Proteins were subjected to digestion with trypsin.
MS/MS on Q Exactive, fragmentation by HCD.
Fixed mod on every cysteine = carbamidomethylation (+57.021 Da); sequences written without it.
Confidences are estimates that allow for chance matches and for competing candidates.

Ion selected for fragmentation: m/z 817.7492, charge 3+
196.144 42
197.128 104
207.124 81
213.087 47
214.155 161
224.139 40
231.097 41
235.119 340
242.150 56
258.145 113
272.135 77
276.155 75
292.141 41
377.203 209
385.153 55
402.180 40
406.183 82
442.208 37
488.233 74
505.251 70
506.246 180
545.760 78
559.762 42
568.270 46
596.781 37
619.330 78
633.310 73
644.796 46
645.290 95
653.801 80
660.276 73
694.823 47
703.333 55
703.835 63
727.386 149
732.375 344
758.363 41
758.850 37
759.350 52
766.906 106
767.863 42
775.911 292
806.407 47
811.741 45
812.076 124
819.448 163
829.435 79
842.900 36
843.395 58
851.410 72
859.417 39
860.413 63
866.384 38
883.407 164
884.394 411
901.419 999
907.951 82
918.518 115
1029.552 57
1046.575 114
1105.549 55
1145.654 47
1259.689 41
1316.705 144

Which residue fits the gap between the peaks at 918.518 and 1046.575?
The peaks are 128.057 apart, matching glutamine (Q) with residue mass 128.059.

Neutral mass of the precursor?
The m/z less the proton mass (1.00728), all multiplied by 3, is 2450.226 Da.

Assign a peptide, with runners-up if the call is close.
QLCLDRDPHGNVQVSLIETEK
How sure: near certain

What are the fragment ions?
207.124 internal-PH-CO
213.087 internal-DP
214.155 a_2
224.139 b_2-H2O
231.097 internal-ET
235.119 internal-PH
242.150 b_2
258.145 y_2-H2O
272.135 internal-DR
276.155 y_2
292.141 internal-PHG
377.203 y_3
385.153 b_3-NH3
402.180 b_3
406.183 internal-PHGN
442.208 b_7-H2O++
488.233 y_4-H2O
505.251 internal-PHGNV
506.246 y_4
568.270 b_9++
596.781 b_10++
619.330 y_5
633.310 internal-PHGNVQ
644.796 b_11-H2O++
645.290 b_11-NH3++
653.801 b_11++
694.823 b_12-NH3++
703.333 b_12++
703.835 b_12++ M+1
727.386 y_13++
758.363 b_13-H2O++
758.850 b_13-NH3++
759.350 b_13-NH3++ M+1
766.906 y_14-H2O++
775.911 y_14++
811.741 parent-H2O+++
812.076 parent-NH3+++
819.448 y_7
851.410 b_15-H2O++
860.413 b_15++
883.407 b_7-H2O
884.394 b_7-NH3
901.419 b_7
907.951 b_16-H2O++
918.518 y_8
1029.552 y_9-NH3
1046.575 y_9
1105.549 y_19++
1259.689 y_11
1316.705 y_12

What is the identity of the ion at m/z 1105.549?
The annotation at m/z 1105.549 is y_19++, which stands for the last 19 residues (CLDRDPHGNVQVSLIETEK), charge 2+.

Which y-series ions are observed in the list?
y2, y3, y4, y5, y7, y8, y9, y11, y12, y13, y14 and y19.